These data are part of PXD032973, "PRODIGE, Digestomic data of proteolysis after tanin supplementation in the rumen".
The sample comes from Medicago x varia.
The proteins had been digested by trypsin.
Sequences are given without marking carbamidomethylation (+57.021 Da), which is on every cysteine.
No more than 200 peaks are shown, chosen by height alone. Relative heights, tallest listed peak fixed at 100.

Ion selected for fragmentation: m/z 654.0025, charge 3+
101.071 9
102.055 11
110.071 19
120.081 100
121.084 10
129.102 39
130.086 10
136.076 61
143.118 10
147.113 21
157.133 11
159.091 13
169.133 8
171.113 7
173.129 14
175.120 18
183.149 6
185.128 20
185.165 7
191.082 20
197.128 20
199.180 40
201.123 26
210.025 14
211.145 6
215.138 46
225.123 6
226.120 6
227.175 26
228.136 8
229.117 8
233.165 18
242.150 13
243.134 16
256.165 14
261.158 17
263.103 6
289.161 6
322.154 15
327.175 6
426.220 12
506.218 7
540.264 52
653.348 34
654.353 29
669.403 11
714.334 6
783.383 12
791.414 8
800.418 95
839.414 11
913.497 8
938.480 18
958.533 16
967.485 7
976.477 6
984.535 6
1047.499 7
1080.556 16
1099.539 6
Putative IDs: {"ELFDKDLDAIFINHNR": 0.99}
Mods: none | Formula: C88H134N24O27 | Monoisotopic mass: 1958.9850 Da | Precursor error: +0.3 ppm | Matched intensity: 50% | Backbone bonds with an ion: 9 of 15 | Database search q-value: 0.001 | Measured neutral mass: 1958.986 Da | Stretches of unproven order: E1-L2, F3-D8
Annotated peaks:
- 120.081: F immonium
- 800.418: y6
- 540.264: y4
- 215.138: a2
- 201.123: internal DL-CO
- 185.128: internal AI
- 110.071: H immonium
- 175.120: y1
- 233.165: internal LF-CO
- 261.158: internal LF
- 243.134: b2
- 783.383: y6-NH3
- 426.220: y3
- 102.055: a1
- 157.133: internal AI-CO
- 121.084: F immonium 13C
- 913.497: y7
- 228.136: internal IN
- 229.117: internal DL
- 1047.499: b9
- 289.161: y2
- 225.123: b2-H2O
- 327.175: y5++
- 984.535: y8
- 976.477: b8
- 263.103: internal FD